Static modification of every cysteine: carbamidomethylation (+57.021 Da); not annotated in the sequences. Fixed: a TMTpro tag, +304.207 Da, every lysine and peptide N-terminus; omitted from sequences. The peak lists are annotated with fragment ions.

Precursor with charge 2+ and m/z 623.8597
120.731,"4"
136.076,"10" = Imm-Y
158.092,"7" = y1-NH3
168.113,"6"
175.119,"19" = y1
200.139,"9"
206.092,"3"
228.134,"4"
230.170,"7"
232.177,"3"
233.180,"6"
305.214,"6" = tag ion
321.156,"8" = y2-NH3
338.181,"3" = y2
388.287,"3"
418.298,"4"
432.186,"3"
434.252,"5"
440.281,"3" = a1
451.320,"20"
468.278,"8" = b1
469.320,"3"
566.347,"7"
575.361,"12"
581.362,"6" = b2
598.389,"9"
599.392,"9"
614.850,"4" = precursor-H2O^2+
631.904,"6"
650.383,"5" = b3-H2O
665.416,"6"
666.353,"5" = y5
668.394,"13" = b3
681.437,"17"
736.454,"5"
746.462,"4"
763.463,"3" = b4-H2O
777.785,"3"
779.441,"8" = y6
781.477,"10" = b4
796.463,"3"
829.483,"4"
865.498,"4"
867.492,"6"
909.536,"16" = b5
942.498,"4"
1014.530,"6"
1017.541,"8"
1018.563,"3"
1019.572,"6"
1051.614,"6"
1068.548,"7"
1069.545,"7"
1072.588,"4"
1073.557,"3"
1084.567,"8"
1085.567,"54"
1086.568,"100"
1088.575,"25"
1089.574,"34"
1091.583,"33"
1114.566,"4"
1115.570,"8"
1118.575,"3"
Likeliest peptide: YLSLQYR
Chance of being right: 99%
Mods: only the fixed ones
Calculated monoisotopic mass: 1245.7042 Da
Mass error: +0.5 ppm
Intensity explained: 21%
Cleavages seen: 6 of 6
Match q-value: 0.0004
Protein: Inositol polyphosphate-4-phosphatase type I A (Inpp4a, Q9EPW0)
Position in protein: 629-635
Taxon: Mus musculus
Observed mass: 1245.705 Da
Order not shown by the fragments: none

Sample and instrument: Organism of origin: Mus musculus. Experimental condition: extract: streptavidin-enriched biotinylated proteins; fraction: fraction 8. Protein cleavage by trypsin. Dissociation method: HCD.